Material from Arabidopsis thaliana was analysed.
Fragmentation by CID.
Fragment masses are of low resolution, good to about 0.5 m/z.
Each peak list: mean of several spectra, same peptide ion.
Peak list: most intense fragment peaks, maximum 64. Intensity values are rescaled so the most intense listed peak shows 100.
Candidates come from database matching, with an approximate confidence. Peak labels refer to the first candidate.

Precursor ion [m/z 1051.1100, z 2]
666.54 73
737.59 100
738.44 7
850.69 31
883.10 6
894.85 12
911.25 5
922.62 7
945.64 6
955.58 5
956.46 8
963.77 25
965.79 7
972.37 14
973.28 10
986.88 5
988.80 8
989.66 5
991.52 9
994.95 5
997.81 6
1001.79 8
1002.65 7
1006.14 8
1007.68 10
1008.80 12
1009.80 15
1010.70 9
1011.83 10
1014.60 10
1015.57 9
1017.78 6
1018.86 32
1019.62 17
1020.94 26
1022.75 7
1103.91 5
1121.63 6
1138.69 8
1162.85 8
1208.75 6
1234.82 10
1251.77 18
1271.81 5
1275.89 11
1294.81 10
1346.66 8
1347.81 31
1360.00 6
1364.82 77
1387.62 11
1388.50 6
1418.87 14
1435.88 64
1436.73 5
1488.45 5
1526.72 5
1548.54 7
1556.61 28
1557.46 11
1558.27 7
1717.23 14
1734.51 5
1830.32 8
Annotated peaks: y6 at 666.54 | y7 at 737.59 | y8 at 850.69 | y9 at 963.77 | y11 at 1162.85 | y12 at 1275.89 | b10 at 1138.69 | b11 at 1251.77 | b12 at 1364.82 | b13 at 1435.88 | y9-H2O at 945.64 | y10-NH3 at 1017.78 | b8-NH3 at 922.62 | b10-NH3 at 1121.63 | b11-NH3 at 1234.82 | b12-NH3 at 1347.81 | b13-NH3 at 1418.87 | y7 isotope at 738.44 | b13 isotope at 1436.73
Leading candidate: NININEQLQALIAPAILPR
Posterior probability: 90%
Modifications: none; Explained intensity: 54%; Cleavages seen: 6 of 18; Protein: Probable plastid-lipid-associated protein 10, chloroplastic (PAP10, Q8W4F1); Organism: Arabidopsis thaliana; Residues whose order the peaks leave open: N1-Q7, Q9-A10, P14-R19